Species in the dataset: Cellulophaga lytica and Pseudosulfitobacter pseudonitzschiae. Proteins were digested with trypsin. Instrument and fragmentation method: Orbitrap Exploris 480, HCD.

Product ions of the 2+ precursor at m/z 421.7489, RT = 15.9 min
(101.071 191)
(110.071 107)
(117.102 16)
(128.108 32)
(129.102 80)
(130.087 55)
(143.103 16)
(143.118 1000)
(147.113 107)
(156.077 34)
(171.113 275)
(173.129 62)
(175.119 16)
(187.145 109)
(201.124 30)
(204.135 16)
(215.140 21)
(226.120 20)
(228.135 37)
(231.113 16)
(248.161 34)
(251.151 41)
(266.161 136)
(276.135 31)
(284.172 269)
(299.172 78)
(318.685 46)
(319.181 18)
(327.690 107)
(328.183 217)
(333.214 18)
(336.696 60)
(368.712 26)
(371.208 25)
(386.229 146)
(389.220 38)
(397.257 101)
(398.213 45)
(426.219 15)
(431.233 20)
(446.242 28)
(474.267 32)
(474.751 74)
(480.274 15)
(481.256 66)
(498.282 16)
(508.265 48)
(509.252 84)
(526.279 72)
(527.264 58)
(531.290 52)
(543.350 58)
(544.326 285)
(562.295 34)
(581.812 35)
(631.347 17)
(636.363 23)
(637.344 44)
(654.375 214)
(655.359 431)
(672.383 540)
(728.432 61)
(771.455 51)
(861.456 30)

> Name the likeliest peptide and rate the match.
  AVQFLHK (confidence 99%)

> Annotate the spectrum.
101.071 = Q immonium | 110.071 = H immonium | 129.102 = y1-18 | 130.087 = y1-17 | 143.118 = a2 | 147.113 = y1 | 171.113 = b2 | 228.135 = int(VQ) | 251.151 = int(LH) | 266.161 = y2-18 | 276.135 = int(QF) | 284.172 = y2 | 299.172 = b3 | 328.183 = y5-17^2 | 336.696 = y5^2 | 386.229 = y6^2 | 389.220 = int(QFL) | 397.257 = y3 | 446.242 = b4 | 526.279 = int(QFLH) | 544.326 = y4 | 655.359 = y5-17 | 672.383 = y5 | 771.455 = y6

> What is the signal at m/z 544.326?
The ion at m/z 544.326 is y4, corresponding to the last 4 residues (FLHK), charge 1+.

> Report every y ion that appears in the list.
y1, y2, y3, y4, y5 and y6.

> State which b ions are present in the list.
b2, b3 and b4.